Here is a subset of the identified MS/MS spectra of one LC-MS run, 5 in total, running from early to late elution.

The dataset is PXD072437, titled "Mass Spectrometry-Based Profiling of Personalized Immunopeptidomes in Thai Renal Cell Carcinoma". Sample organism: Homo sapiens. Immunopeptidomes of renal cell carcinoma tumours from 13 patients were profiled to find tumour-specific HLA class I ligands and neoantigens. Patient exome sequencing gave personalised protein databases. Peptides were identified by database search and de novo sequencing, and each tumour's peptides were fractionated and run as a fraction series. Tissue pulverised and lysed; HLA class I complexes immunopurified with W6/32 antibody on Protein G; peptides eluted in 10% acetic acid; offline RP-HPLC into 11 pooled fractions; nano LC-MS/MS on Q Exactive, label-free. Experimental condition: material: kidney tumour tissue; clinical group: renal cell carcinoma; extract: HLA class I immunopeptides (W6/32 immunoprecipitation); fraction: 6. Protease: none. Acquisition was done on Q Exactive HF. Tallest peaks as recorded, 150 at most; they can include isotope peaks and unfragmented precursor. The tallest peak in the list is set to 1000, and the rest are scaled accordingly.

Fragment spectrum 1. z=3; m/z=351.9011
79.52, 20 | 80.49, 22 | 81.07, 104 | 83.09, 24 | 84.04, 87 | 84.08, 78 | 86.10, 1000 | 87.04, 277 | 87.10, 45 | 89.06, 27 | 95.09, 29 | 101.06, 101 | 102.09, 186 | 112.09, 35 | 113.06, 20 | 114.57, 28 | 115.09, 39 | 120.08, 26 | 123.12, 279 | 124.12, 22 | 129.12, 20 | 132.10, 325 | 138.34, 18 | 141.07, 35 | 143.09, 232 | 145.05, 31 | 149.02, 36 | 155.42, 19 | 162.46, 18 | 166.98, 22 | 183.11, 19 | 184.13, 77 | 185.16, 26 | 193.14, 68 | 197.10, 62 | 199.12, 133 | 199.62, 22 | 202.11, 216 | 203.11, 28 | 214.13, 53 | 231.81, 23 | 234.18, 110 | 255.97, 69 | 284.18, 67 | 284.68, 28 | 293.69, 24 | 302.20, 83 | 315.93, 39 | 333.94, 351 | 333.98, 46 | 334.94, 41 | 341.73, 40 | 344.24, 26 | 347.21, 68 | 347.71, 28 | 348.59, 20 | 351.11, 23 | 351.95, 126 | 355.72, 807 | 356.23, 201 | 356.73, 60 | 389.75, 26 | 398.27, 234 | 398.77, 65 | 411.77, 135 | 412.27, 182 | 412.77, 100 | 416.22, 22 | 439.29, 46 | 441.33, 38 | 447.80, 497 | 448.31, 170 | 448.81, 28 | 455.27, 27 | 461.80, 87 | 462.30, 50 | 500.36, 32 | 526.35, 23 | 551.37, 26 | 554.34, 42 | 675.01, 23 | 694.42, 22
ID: GRLQVRLVL, probability 99%
Modified residues: none
Taxon: Homo sapiens
Peak annotations:
ion	m/z
Imm-Q-NH3	84.04
Imm-L/I	86.10
Imm-L/I isotope	87.10
Imm-R-NH3	112.09
y1	132.10
b2-NH3	197.10
b2	214.13
b6-NH3²⁺	347.21
b6-NH3²⁺ isotope	347.71
b6²⁺	355.72
b6²⁺ isotope	356.23
b6²⁺ 2nd isotope	356.73
b7²⁺	412.27
b7²⁺ isotope	412.77
b4	455.27
b8²⁺	461.80
b8²⁺ isotope	462.30
y4	500.36
a5	526.35
b5	554.34

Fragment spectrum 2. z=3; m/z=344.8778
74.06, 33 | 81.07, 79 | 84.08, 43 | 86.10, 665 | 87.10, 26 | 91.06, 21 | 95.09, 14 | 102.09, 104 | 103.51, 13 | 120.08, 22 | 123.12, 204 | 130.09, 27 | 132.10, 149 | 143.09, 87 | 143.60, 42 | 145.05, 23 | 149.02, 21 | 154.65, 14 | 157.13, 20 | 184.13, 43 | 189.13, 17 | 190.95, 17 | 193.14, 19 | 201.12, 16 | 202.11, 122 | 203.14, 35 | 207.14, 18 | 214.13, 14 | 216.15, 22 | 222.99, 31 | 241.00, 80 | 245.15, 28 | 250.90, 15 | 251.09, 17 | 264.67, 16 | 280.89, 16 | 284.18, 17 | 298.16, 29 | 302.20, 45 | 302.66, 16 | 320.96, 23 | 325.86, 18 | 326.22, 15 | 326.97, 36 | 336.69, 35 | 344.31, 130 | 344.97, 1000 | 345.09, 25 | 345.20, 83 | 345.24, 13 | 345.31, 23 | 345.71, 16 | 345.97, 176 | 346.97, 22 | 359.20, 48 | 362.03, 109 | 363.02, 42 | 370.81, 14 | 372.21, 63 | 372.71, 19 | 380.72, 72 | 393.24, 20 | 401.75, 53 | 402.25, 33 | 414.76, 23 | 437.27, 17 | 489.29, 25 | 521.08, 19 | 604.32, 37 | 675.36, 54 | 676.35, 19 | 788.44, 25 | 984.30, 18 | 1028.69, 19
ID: GRFKDILAL, probability 99%
Modified residues: none
Taxon: Homo sapiens
Peak annotations:
ion	m/z
Imm-K-NH3	84.08
Imm-L/I	86.10
Imm-L/I isotope	87.10
Imm-F	120.08
y1	132.10
y2	203.14
b2	214.13
b4²⁺	245.15
b5²⁺	302.66
b6²⁺	359.20
b4	489.29
b5	604.32

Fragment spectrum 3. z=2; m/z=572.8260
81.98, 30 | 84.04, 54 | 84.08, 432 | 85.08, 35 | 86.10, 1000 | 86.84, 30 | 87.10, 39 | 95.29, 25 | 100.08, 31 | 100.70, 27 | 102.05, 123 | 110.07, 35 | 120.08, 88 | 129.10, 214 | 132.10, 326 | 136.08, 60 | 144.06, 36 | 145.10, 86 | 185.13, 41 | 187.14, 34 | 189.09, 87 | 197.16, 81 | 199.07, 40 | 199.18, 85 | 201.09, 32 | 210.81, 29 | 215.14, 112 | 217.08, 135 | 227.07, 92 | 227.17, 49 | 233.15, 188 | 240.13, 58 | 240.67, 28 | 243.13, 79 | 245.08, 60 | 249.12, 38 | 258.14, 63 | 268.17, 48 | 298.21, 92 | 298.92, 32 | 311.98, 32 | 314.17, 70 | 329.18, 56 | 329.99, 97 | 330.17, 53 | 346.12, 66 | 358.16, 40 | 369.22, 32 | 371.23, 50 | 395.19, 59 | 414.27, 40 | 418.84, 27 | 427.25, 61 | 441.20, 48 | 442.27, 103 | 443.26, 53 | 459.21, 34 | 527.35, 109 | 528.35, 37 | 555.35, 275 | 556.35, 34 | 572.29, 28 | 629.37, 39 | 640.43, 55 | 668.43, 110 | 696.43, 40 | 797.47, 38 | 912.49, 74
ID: KEALLIEDTL, probability 99%
Modified residues: none
Taxon: Homo sapiens
Peak annotations:
ion	m/z
Imm-E-H2O	84.04
Imm-K-NH3	84.08
Imm-K-NH3 isotope	85.08
Imm-L/I	86.10
Imm-L/I isotope	87.10
Imm-E	102.05
y1	132.10
internal-AL	185.13
internal-DT-CO	189.09
internal-DT-H2O	199.07
internal-LL-CO	199.18
internal-EA	201.09
y2-H2O	215.14
internal-DT	217.08
internal-ED-H2O	227.07
internal-LL	227.17
y2	233.15
b2-H2O	240.13
internal-IE	243.13
internal-ED	245.08
b2	258.14
internal-ALL	298.21
internal-EAL	314.17
b3	329.18
y3-H2O	330.17
internal-EDT	346.12
internal-IED	358.16
a4	414.27
internal-EALL	427.25
b4	442.27
b4 isotope	443.26
y4-H2O	459.21
a5	527.35
a5 isotope	528.35
b5	555.35
b5 isotope	556.35
a6	640.43
b6	668.43
b7	797.47
b8	912.49

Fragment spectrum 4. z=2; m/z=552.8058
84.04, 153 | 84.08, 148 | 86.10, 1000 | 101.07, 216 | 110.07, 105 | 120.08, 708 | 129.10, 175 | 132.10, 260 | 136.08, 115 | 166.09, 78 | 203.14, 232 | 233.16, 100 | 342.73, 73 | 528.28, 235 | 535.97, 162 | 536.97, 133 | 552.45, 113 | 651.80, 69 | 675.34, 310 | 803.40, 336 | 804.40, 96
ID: REEIFQVAL, probability 99%
Modified residues: none
Taxon: Homo sapiens
Peak annotations:
ion	m/z
Imm-E-H2O	84.04
Imm-L/I	86.10
Imm-Q	101.07
Imm-F	120.08
y1	132.10
y2	203.14
b4	528.28
b5	675.34
b6	803.40
b6 isotope	804.40

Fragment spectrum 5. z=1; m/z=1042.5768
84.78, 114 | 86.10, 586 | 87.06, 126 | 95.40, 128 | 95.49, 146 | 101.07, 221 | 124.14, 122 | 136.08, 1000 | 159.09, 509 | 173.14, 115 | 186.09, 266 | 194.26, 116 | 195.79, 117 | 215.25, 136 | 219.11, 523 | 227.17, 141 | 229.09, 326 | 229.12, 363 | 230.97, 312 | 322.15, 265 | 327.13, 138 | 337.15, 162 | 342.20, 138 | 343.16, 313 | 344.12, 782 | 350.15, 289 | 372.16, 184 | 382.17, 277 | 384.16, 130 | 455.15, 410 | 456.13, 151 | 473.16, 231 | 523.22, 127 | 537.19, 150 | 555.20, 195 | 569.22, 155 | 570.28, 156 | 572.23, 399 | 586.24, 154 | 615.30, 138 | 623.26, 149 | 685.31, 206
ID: VENNDIIIL, probability 98%
Modified residues: none
Taxon: Homo sapiens
Peak annotations:
ion	m/z
Imm-L/I	86.10
Imm-N	87.06
y2-H2O	227.17
b2	229.12
b3	343.16
b5-NH3	555.20
b5	572.23
b6	685.31